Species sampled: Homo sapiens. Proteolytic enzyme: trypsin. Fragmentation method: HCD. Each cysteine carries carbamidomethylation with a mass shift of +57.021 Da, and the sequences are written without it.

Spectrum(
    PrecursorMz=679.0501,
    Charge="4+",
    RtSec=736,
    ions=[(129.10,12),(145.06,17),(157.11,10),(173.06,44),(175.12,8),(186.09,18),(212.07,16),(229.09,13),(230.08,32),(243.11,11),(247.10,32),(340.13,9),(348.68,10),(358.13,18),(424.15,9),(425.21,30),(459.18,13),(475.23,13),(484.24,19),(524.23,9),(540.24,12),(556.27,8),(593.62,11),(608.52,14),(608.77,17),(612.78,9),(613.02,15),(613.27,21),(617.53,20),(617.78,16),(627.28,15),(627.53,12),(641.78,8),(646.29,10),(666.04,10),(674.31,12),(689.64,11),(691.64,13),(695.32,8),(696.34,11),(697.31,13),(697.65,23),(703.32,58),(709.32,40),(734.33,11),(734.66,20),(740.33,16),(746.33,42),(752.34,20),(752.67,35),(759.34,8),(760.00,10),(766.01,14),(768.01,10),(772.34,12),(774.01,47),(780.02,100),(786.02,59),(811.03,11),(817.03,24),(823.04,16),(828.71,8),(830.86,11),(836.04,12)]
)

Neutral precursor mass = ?
Neutral mass = 4 × (m/z − 1.00728) = 2712.171 Da.

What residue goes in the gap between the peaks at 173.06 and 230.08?
Measured gap 57.02 versus residue mass 57.02: a match to glycine (G).

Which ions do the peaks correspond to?
175.12 (y1 +R), 425.21 (y3 +YS), 540.24 (y4 +D), 696.34 (y5 +R), 348.68 (y5++), 484.24 (y7++ +RD), 556.27 (y13+++), 709.32 (y17+++), 752.34 (y18+++ +E), 786.02 (y19+++ +T), 828.71 (y20+++ +Q), 173.06 (b2 +DG), 230.08 (b3 +G), 358.13 (b4 +Q), 459.18 (b5 +T), 157.11 (y1-H2O), 475.23 (y7-H2O++), 212.07 (b3-H2O), 340.13 (b4-H2O), 145.06 (a2), 243.11 (GGQ internal), 752.67 (y18+++ 13C)

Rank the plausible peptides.
#1 DGGQTESNEEGKENRDRDRDYSR: very strong

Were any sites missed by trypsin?
The enzyme failed to cut after K12, R15, R17 and R19, giving a count of 4.

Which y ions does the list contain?
y1, y3, y4, y5, y7, y13, y17, y18, y19 and y20.

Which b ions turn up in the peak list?
b2, b3, b4 and b5.

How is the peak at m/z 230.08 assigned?
Ion b3 is the peak at m/z 230.08: the first 3 residues (DGG), charge 1+.